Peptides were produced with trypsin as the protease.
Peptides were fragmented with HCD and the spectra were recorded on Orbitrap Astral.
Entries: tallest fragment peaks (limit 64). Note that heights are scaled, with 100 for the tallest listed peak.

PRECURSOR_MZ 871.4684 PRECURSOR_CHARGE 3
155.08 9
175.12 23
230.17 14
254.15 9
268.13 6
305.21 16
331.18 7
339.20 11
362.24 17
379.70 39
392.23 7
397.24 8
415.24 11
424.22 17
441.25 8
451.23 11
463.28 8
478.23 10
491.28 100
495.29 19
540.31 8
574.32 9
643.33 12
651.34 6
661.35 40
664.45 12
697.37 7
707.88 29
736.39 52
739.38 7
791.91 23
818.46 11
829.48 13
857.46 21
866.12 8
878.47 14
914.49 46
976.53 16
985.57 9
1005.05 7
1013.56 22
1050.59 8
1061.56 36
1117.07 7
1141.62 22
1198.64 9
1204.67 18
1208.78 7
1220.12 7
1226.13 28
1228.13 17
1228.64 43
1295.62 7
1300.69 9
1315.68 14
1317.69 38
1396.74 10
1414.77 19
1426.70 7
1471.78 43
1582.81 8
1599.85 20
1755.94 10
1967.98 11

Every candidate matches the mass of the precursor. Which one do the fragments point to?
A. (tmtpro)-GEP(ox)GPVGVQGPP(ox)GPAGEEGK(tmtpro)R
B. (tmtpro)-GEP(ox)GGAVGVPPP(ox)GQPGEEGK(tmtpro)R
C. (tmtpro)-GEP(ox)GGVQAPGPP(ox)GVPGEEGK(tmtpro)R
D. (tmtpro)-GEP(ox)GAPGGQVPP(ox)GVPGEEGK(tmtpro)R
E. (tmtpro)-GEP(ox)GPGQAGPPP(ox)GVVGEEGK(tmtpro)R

A, sequence (tmtpro)-GEP(ox)GPVGVQGPP(ox)GPAGEEGK(tmtpro)R. The matched b and y ions number 25 for A, 13 for B, 9 for C, 9 for D and 9 for E.

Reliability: fairly confident
Identified fragments: 155.08 [internal-GP], 175.12 [y1], 254.15 [internal-GPV], 268.13 [internal-P(ox)GP], 305.21 [cleaved tag], 362.24 [b1], 397.24 [y4^2], 424.22 [internal-P(ox)GPVG], 463.28 [a2], 491.28 [b2], 574.32 [y8^2], 643.33 [b4-H2O], 661.35 [b4], 664.45 [y3], 707.88 [y11^2], 736.39 [y12^2], 791.91 [y13-NH3^2], 829.48 [a6], 857.46 [b6], 878.47 [y15^2], 914.49 [b7], 976.53 [y17^2], 985.57 [a8], 1005.05 [y18^2], 1013.56 [b8], 1050.59 [y7], 1061.56 [y19^2], 1117.07 [y20-H2O^2], 1141.62 [b9], 1198.64 [b10], 1204.67 [y9], 1300.69 [y10-NH3], 1317.69 [y10], 1396.74 [y11-H2O], 1414.77 [y11], 1471.78 [y12], 1582.81 [y13-NH3], 1599.85 [y13], 1755.94 [y15]